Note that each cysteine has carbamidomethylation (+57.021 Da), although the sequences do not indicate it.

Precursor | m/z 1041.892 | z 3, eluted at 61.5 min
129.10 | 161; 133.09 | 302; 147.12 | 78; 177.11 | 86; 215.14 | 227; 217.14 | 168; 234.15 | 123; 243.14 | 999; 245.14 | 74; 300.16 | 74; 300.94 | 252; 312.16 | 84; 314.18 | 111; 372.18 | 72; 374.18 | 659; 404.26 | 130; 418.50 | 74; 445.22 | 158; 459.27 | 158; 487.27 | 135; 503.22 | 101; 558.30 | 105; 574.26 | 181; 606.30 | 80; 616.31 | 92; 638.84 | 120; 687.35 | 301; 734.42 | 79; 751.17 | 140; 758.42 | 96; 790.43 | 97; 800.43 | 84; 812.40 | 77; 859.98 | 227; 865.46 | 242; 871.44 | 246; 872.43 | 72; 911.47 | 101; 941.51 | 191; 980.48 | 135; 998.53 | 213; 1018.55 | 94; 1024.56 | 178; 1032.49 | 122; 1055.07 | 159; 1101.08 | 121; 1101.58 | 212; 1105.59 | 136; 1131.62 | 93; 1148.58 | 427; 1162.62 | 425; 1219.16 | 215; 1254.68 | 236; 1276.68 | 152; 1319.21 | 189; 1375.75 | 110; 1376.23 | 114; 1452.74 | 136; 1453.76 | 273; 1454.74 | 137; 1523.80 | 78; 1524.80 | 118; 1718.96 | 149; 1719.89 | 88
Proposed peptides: {"LEMIEAINTLNYPVFVKPAN[Deamidated]MGSSVGISK": "99%"}
Elemental formula: C140H227N33O43S2 | Theoretical neutral mass: 3122.6032 Da | From protein: D-alanine--D-alanine ligase (ddl, A0A1D2KKK7) | Location: 171-199 | Measured neutral mass: 3122.654 Da
Annotated peaks: 147.12 is y1, 234.15 is y2, 404.26 is y4, 734.42 is y8, 865.46 is y9, 980.48 is y10, 1148.58 is y12, 1276.68 is y13, 638.84 is y13^2, 1375.75 is y14, 1718.96 is y17, 859.98 is y17^2, 941.51 is y18^2, 998.53 is y19^2, 1055.07 is y20^2, 1105.59 is y21^2, 1162.62 is y22^2, 1219.16 is y23^2, 1254.68 is y24^2, 1319.21 is y25^2, 243.14 is b2, 374.18 is b3, 487.27 is b4, 616.31 is b5, 687.35 is b6, 800.43 is b7, 129.10 is y1-H2O, 215.14 is a2, 459.27 is a4, 217.14 is int(MI-CO), 245.14 is int(MI), 314.18 is int(IEA), 445.22 is int(MIEA), 503.22 is int(EMIE)

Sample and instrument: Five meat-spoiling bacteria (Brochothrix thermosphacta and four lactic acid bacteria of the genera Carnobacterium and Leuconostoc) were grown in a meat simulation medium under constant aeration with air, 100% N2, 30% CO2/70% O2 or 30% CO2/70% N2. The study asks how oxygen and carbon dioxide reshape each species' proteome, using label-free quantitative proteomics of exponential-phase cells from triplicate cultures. Sample conditions: material: bacterial cells; medium: meat simulation medium; time: exponential growth phase. Peptides were produced with trypsin as the protease. These are HCD spectra acquired on Q Exactive HF-X.